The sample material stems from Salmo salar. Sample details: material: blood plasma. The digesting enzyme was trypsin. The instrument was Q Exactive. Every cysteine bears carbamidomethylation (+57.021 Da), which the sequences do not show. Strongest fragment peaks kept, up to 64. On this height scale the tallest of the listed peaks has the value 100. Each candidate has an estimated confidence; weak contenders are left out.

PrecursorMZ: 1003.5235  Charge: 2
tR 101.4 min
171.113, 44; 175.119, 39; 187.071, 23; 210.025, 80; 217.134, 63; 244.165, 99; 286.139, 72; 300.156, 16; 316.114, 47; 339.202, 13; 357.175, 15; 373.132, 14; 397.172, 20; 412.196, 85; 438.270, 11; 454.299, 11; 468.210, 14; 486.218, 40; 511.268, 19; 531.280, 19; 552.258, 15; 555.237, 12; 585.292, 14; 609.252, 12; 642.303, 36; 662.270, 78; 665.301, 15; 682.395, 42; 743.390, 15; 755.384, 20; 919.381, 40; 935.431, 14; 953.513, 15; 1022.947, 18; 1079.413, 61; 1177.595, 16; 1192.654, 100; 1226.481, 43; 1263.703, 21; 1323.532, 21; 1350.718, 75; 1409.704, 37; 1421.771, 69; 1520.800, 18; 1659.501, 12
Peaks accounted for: 438.27 y3 +YKK, 682.40 y5 +ML, 1192.65 y9, 1263.70 y10 +A, 1350.72 y11 +S, 1421.77 y12 +A, 171.11 b2 +GI, 286.14 b3 +D, 357.18 b4 +A, 486.22 b5 +E, 585.29 b6 +V, 468.21 b5-H2O, 300.16 int. IDA, 316.11 int. DAE, 412.20 int. PWQ, 511.27 int. PWQV, 642.30 int. PWQVM
Peptide call: GIDAEVASAPWQVMLYKK
Chance of being right: 99%
Modified residues: none | Precursor mass error: -0.9 ppm | Neutral mass: 2005.032 Da